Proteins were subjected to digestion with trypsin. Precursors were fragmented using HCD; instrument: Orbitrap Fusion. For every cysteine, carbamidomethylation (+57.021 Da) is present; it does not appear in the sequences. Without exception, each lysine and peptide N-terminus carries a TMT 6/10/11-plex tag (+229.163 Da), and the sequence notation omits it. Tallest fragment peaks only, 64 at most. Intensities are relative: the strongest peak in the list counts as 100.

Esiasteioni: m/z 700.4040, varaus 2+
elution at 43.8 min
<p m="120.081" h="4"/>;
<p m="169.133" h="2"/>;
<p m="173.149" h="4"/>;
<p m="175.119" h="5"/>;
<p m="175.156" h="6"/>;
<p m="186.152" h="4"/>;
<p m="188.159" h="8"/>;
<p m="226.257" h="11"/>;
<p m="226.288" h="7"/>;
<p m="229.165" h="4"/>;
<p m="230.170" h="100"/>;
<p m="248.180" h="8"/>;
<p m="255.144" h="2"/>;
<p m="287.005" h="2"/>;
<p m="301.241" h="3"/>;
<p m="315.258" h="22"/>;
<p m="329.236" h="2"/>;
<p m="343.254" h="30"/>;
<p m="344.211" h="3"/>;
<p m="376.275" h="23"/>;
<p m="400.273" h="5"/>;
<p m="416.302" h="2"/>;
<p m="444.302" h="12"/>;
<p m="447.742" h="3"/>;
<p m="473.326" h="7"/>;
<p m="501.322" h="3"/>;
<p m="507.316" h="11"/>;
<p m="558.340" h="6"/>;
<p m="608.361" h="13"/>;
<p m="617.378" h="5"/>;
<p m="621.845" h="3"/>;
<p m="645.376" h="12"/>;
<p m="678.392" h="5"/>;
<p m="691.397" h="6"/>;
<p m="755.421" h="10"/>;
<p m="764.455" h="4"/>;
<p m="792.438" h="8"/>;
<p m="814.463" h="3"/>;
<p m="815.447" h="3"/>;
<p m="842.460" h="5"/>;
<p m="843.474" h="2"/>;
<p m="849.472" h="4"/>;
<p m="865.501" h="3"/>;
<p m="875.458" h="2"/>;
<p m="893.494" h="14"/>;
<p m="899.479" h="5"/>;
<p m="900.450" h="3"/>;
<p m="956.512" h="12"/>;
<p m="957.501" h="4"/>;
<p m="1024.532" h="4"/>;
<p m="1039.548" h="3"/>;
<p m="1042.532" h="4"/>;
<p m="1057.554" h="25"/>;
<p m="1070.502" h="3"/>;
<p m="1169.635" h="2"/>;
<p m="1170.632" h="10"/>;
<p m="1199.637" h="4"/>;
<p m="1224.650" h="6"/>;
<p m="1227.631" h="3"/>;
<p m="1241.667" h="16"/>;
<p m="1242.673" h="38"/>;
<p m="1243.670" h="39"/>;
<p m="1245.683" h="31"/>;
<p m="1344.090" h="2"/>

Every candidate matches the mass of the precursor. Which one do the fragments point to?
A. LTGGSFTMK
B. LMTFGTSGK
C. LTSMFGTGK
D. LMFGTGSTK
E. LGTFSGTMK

Candidate A, LTGGSFTMK. The b and y ion matches total 16 for A, 5 for B, 6 for C, 5 for D and 11 for E.

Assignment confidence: 0.99
Peaks accounted for: y1 (376.275) | y2 (507.316) | y3 (608.361) | y4 (755.421) | y5 (842.460) | y6 (899.479) | y7 (956.512) | y8 (1057.554) | b1 (343.254) | b2 (444.302) | b3 (501.322) | b4 (558.340) | b5 (645.376) | b6 (792.438) | b7 (893.494) | b8 (1024.532) | y8-H2O (1039.548) | a1 (315.258) | a2 (416.302) | a3 (473.326) | a5 (617.378) | a7 (865.501) | p-H2O++ (691.397) | imm(F) (120.081) | intact tag (230.170)